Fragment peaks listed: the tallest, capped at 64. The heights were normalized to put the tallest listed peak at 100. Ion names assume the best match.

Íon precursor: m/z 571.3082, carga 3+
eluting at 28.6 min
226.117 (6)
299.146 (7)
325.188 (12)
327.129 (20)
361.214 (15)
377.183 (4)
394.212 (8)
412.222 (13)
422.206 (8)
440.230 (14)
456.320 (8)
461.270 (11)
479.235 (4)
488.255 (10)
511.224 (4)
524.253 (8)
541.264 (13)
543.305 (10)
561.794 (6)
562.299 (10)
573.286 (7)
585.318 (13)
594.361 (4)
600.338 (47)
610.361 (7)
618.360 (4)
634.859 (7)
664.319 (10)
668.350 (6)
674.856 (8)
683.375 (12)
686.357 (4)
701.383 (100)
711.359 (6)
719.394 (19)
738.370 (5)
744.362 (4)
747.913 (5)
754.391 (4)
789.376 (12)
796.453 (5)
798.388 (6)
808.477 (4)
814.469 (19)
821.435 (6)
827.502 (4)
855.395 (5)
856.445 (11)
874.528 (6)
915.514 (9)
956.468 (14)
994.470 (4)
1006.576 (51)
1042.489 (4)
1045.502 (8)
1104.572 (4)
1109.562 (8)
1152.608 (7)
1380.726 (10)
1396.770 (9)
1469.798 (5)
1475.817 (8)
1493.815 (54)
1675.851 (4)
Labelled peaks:
y4 456.320
y7 808.477
y9 1006.576
y10++ 585.318
y11++ 634.859
y12 1396.770
y13 1493.815
b5 543.305
y10-NH3 1152.608
y13-H2O 1475.817
int PQV 325.188
int PQVY 488.255
int PQVYPT 686.357
Likeliest peptide: FAPQVYPTSQHPIVK
Confidence: 0.99
Molecular formula: C81H122N20O21
Calculated monoisotopic mass: 1710.9093 Da
Precursor mass error: -3.8 ppm
Matched intensity: 27%
Cleavages seen: 7 of 14
Precursor neutral mass: 1710.903 Da

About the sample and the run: The sample was sourced from Flavobacterium johnsoniae. The digestion used trypsin. Instrument: timsTOF Pro.